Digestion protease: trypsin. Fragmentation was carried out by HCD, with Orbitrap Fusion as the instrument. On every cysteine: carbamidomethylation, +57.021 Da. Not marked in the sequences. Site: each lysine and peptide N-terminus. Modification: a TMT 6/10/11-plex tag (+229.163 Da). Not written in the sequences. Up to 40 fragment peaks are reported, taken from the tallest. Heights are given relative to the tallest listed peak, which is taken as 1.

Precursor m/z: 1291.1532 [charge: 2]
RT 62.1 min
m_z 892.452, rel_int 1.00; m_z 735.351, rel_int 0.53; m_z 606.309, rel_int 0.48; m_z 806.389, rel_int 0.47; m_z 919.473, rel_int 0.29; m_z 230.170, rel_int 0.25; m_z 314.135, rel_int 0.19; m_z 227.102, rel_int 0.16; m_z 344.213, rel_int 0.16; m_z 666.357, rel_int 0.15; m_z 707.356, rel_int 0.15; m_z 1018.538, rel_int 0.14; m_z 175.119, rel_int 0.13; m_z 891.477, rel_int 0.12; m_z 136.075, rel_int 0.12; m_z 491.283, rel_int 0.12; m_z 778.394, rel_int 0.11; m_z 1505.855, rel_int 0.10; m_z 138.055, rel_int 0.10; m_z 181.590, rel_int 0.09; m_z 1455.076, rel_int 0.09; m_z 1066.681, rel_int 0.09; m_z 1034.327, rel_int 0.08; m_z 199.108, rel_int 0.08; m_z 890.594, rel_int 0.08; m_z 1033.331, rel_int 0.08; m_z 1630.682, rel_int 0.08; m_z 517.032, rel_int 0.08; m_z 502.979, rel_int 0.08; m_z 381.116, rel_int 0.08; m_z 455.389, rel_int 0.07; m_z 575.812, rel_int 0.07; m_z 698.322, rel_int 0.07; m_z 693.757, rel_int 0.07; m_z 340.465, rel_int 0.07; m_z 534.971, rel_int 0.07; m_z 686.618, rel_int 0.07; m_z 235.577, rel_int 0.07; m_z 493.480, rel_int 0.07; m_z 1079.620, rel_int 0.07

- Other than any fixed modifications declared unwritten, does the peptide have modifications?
  No.

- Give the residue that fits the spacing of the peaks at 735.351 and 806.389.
  Observed 71.038, residue mass 71.037, matched to alanine (A).

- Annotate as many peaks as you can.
  136.075 imm(Y); 175.119 y1; 199.108 int PE-CO; 227.102 int PE; 230.170 whole tag; 314.135 int PES; 344.213 b1; 491.283 b2; 606.309 b3; 666.357 y5; 707.356 a4; 735.351 b4; 778.394 a5; 806.389 b5; 891.477 a6; 892.452 y7; 919.473 b6; 1018.538 b7

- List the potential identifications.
  NFDEAIVVDAASLDPESLYQR (99%)

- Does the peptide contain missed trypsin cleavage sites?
  Missed cleavages: none.

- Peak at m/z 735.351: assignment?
  The m/z 735.351 peak is b4, meaning the first 4 residues (NFDE), charge 1+.